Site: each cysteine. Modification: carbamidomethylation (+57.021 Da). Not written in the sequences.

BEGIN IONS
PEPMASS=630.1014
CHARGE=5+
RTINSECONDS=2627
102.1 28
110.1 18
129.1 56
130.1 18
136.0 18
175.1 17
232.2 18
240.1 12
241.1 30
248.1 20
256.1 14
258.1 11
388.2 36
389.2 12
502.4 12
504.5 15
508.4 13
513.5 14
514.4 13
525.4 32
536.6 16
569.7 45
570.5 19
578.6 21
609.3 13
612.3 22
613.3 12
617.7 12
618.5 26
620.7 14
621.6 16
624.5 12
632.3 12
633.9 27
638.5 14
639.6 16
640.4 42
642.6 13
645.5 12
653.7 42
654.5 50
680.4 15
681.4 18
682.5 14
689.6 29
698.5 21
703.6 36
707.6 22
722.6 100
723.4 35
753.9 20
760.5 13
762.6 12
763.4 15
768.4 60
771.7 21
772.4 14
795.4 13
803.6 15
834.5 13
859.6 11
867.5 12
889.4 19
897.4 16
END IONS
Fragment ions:
110.1	immonium H
175.1	y1+
232.2	y2+
388.2	y4+
389.2	y4+ M+1
502.4	b4+
525.4	y5+
569.7	b10++
618.5	b11++
640.4	y6+
653.7	b12++
703.6	b13++
768.4	y7+
803.6	b15++
867.5	b16++
897.4	y8+
Putative peptide: KLLFQEAHNGPAVEAQEEEEEQDHGVGR
Estimated confidence: near certain, 99%
Mods: none
Chemical formula: C133H204N40O49
Precursor error: +0.2 ppm
Intensity explained: 31%
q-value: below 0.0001
Organism: Mus musculus
Measured neutral mass: 3145.471 Da
Order taken from the database: K1-F4, Q5-G10, E14-A15, G25-V26

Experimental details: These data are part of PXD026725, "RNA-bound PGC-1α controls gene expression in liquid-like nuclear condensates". Species of origin: Mus musculus. The protein sample was treated with trypsin for digestion. Fragments were measured at unit resolution, so match them within 0.5 m/z.